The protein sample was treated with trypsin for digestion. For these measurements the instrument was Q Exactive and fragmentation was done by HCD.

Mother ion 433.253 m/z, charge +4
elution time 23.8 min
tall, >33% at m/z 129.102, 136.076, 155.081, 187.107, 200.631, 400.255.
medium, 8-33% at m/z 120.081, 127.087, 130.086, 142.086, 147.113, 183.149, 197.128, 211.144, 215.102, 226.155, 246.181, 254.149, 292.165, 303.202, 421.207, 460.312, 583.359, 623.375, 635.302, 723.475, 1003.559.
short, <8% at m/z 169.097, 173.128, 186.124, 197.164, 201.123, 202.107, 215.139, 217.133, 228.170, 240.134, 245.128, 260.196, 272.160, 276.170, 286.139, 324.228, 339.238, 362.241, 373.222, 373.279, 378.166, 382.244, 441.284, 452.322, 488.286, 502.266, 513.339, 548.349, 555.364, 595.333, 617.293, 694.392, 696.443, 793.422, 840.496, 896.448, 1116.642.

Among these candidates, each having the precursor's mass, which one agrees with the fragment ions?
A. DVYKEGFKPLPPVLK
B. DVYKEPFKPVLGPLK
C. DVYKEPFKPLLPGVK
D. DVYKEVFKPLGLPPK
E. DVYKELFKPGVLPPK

Pick C, DVYKEPFKPLLPGVK. Tally of matched b and y ions: 6 for A, 8 for B, 12 for C, 5 for D and 5 for E.

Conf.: 0.99
Marked peaks: imm(F) at 120.081, PG-CO internal at 127.087, y1-H2O at 129.102, y1-NH3 at 130.086, imm(Y) at 136.076, y1 at 147.113, PG internal at 155.081, PL-CO internal at 183.149, a2 at 187.107, y4^2+ at 200.631, PL internal at 211.144, b2 at 215.102, PF-CO internal at 217.133, KP internal at 226.155, y2-H2O at 228.170, PF internal at 245.128, y2 at 246.181, PGV internal at 254.149, FK internal at 276.170, YK internal at 292.165, y3 at 303.202, PLL internal at 324.228, KPL internal at 339.238, y7^2+ at 362.241, PFK internal at 373.222, b3 at 378.166, y4-H2O at 382.244, y4 at 400.255, YKE internal at 421.207, KPLL internal at 452.322, KEPF internal at 502.266, y5 at 513.339, y10^2+ at 548.349, PFKPL internal at 583.359, b5-H2O at 617.293, b5 at 635.302, PFKPLL internal at 696.443, y7 at 723.475